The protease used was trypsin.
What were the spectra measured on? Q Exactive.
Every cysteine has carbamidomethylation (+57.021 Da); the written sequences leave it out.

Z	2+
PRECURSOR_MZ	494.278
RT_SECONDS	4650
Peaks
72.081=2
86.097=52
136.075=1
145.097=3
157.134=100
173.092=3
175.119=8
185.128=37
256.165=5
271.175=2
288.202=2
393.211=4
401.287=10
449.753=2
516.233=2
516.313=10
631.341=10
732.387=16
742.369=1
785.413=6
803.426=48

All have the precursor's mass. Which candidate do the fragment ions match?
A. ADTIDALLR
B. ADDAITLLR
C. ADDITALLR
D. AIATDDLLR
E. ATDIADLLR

AIATDDLLR, candidate D. Matched b and y ions stand at 4 for A, 3 for B, 4 for C, 9 for D and 5 for E.

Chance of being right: 99%
Explained peaks:
ion	m/z
a2	157.13
immonium L/I	86.10
y7	803.43
b2	185.13
y6	732.39
y4	516.31
y5	631.34
y3	401.29
y1	175.12
y7-H2O	785.41
b3	256.17
y7-H2O^2	393.21
int AT	173.09
int AT-CO	145.10
y2-NH3	271.18
y2	288.20
y8-H2O^2	449.75